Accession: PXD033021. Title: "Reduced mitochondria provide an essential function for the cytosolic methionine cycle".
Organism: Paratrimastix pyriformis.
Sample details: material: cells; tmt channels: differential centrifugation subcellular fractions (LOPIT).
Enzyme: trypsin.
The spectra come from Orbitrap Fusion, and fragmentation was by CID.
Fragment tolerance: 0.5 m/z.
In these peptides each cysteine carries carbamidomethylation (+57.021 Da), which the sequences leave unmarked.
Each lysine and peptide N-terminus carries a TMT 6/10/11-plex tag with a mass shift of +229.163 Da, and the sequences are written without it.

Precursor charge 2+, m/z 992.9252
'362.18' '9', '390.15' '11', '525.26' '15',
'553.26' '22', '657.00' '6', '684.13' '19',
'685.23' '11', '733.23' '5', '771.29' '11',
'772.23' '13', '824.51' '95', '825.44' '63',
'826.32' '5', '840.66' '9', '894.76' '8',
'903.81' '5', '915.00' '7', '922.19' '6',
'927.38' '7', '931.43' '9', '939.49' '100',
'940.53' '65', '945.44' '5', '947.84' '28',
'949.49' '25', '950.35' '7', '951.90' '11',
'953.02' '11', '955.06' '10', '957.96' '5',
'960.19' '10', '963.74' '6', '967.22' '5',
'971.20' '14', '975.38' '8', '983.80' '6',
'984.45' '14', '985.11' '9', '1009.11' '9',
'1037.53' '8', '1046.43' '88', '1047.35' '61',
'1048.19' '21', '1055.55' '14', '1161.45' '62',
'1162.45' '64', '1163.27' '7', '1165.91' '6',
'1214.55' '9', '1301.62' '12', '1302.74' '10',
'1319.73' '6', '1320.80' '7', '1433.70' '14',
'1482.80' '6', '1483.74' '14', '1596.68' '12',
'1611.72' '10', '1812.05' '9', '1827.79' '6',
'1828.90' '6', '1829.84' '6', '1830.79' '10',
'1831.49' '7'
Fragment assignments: y8 = 939.49; y7 = 824.51; b6 = 1046.43; y8 iso1 = 940.53; y7 iso1 = 825.44; b7 = 1161.45; b6 iso1 = 1047.35; b2 = 553.26; a2 = 525.26; y11 = 1301.62; b1 = 390.15; b4 = 771.29; y11 iso1 = 1302.74; a1 = 362.18; b5 = 931.43; y10 = 1214.55; y9-NH3 = 1037.53; precursor-H2O^2 = 983.80
Match: CYMSCN[+0.9840]DTGYQSIR
ID confidence: 99%
Calculated monoisotopic mass: 1983.8328 Da | Precursor error: +1.5 ppm | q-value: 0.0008 | Source protein: dihydropyrimidine dehydrogenase (NADP(+)) (PAPYR_7651, A0ABQ8UI72) | Protein's organism: Paratrimastix pyriformis | Precursor neutral mass: 1983.836 Da | Residues the ladder does not order: T8-R14